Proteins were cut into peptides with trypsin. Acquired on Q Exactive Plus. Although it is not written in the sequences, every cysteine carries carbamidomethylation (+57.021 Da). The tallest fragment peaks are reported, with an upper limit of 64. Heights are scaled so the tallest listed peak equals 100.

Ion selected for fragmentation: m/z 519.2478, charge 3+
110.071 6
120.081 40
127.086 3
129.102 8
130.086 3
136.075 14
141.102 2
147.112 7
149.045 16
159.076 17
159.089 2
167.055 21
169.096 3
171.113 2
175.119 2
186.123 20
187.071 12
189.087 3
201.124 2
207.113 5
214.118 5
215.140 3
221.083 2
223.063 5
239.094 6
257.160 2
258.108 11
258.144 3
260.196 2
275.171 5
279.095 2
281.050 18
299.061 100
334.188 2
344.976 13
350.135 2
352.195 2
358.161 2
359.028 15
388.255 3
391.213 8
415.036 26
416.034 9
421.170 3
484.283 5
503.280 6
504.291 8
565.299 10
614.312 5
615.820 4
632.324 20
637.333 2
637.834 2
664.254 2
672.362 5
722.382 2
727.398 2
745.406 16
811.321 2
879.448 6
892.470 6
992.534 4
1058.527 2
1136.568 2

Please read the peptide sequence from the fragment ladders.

Since the precursor at m/z 519.2478 has charge 3+, its neutral mass is 1554.722 Da.

From the C-terminus, the y series, with water plus one proton (19.018) as its origin:
y1 147.112: +128.094 = K
y2 275.171: +128.059 = Q
y3 388.255: +113.084 = L/I
y4 503.280: +115.025 = D
y5 632.324: +129.044 = E
y6 745.406: +113.082 = L/I
y7 892.470: +147.064 = F
From the last y ion up to MH+: 663.26 = an unassigned stretch

b series, N-terminal end first, starting from the mass of a proton (1.007):
b ion 187.071: +186.064 = possibly W, or A + D, or E + G
b ion 258.108: +71.037 = A
b ion 421.170: +163.062 = Y
b ion 664.254: +243.084 = possibly D + Q, or E + N, or G + W
b ion 811.321: +147.067 = F

Putting the steps together: <186.064>AY<243.084>FLEDLQK. This is not a full sequence. Leu and Ile weigh the same, so both are written L.

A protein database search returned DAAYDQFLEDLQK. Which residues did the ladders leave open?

DA accounts for the 186.064 gap (calc. 186.064).
DQ accounts for the 243.084 gap (calc. 243.086).
Whole peptide: calculated 1554.720 Da, measured 1554.722.

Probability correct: 99%
Peak identities: imm F = 120.081; y1-H2O = 129.102; y1-NH3 = 130.086; imm Y = 136.075; y1 = 147.112; a2 = 159.076; b2 = 187.071; y2-H2O = 257.160; b3 = 258.108; y2-NH3 = 258.144; y2 = 275.171; internal AYD = 350.135; internal LED = 358.161; y3 = 388.255; b4 = 421.170; y4 = 503.280; y5-H2O = 614.312; y5 = 632.324; b6 = 664.254; y6-H2O = 727.398; y6 = 745.406; b7 = 811.321; y7 = 892.470